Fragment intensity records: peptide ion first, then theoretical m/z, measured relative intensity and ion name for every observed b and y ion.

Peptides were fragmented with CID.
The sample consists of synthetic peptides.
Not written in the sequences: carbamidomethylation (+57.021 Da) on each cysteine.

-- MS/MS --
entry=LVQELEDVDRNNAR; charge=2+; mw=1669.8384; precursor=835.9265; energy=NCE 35
#m/z,Int. [%],assignment
341.2183,7,b3
360.1990,7,y3
422.7228,17,y7^2
470.2609,10,b4
474.2419,22,y4
480.2363,5,y8^2
583.3450,7,b5
599.3091,5,b10^2
601.2996,20,y10^2
630.3430,51,y5
656.3306,25,b11^2
665.8209,3,y11^2
712.3876,10,b6
713.3521,8,b12^2
729.8502,10,y12^2
745.3700,3,y6
748.8706,10,b13^2
779.3844,10,y13^2
827.4146,100,b7
844.4384,10,y7
926.4829,8,b8
959.4653,5,y8
1041.5099,8,b9
1088.5079,7,y9
1197.6110,5,b10
1311.6539,17,b11
1425.6969,3,b12
1496.7340,8,b13

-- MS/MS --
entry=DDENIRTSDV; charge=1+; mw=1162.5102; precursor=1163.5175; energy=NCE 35
#m/z,Int. [%],assignment
474.1467,1,b4
577.2940,1,y5
587.2308,3,b5
690.3781,2,y6
743.3318,6,b6
804.4210,14,y7
844.3795,1,b7
931.4116,14,b8
933.4636,82,y8
1046.4385,100,b9
1048.4906,61,y9

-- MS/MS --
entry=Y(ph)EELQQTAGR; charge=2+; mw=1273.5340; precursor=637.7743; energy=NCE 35
#m/z,Int. [%],assignment
232.1404,31,y2
303.1775,35,y3
373.0795,61,b2
404.2252,78,y4
451.7382,4,y8^2
502.1221,33,b3
516.2595,5,y9^2
532.2838,97,y5
615.2062,66,b4
660.3423,100,y6
743.2648,52,b5
773.4265,61,y7
871.3234,47,b6
902.4690,62,y8
972.3710,27,b7
1043.4081,39,b8
1100.4296,7,b9

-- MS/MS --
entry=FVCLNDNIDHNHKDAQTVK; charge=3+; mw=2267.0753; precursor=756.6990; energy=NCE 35
#m/z,Int. [%],assignment
246.1812,1,y2
247.1441,4,b2
407.1747,9,b3
463.7563,1,y8^2
520.2588,3,b4
546.3246,6,y5
589.3073,8,y10^2
634.3018,2,b5
646.8207,4,y11^2
661.3515,4,y6
703.3628,4,y12^2
740.3253,3,b12^2
760.3842,2,y13^2
789.4465,2,y7
804.3728,3,b13^2
817.8977,11,y14^2
861.8863,5,b14^2
863.3716,1,b7
874.9192,39,y15^2
926.5054,1,y8
931.4612,38,y16^2
961.4341,2,b16^2
1011.4765,100,y17^2
1061.0107,6,y18^2
1091.4827,3,b9
1177.6073,2,y10

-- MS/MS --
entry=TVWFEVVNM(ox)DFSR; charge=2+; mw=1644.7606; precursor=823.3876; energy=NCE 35
#m/z,Int. [%],assignment
262.1510,7,y2
387.2027,7,b3
409.2194,8,y3
524.2463,23,y4
534.2711,7,b4
556.7557,1,y9^2
630.2899,2,y10^2
663.3137,11,b5
671.2817,17,y5
723.3295,100,y11^2
762.3821,22,b6
772.8638,1,y12^2
785.3246,74,y6
861.4505,15,b7
884.3931,54,y7
975.4935,6,b8
983.4615,31,y8
1112.5040,27,y9
1122.5288,16,b9
1237.5558,5,b10
1259.5725,16,y10
1384.6241,12,b11
1445.6519,5,y11
1471.6562,4,b12

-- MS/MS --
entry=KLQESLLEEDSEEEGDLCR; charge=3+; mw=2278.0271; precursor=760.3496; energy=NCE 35
#m/z,Int. [%],assignment
310.6447,2,y5^2
335.1496,25,y2
370.2449,3,b3
375.1660,3,y6^2
406.7475,2,b7^2
439.6873,5,y7^2
448.2337,20,y3
471.2687,3,b8^2
499.2875,8,b4
504.2086,5,y8^2
535.7900,6,b9^2
547.7245,3,y9^2
563.2606,26,y4
586.3195,8,b5
593.3035,9,b10^2
605.2380,12,y10^2
620.2820,85,y5
636.8195,22,b11^2
669.7593,9,y11^2
699.4036,22,b6
701.3408,45,b12^2
734.2806,38,y12^2
749.3246,66,y6
765.8621,11,b13^2
790.8227,17,y13^2
812.4876,32,b7
830.3834,100,b14^2
847.3647,6,y14^2
858.8942,23,b15^2
878.3672,54,y7
890.8807,6,y15^2
916.4077,26,b16^2
941.5302,18,b8
955.4020,15,y16^2
972.9496,75,b17^2
1007.4099,15,y8
1019.4313,14,y17^2
1052.9650,45,b18^2
1070.5729,9,b9
1075.9734,28,y18^2
1094.4419,8,y9
1185.5997,8,b10
1209.4689,5,y10
1272.6318,6,b11
1338.5115,3,y11
1401.6744,6,b12

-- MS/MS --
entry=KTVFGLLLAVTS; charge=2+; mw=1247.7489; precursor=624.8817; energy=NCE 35
#m/z,Int. [%],assignment
207.0975,20,y2
230.1499,1,b2
306.1660,5,y3
329.2183,3,b3
377.2031,6,y4
472.3024,8,b9^2
476.2867,7,b4
490.2871,14,y5
521.8366,32,b10^2
533.3082,4,b5
572.3604,69,b11^2
603.3712,21,y6
646.3923,20,b6
759.4763,18,b7
773.4767,4,y8
872.5604,31,b8
920.5452,5,y9
943.5975,33,b9
1042.6659,100,b10
1143.7136,2,b11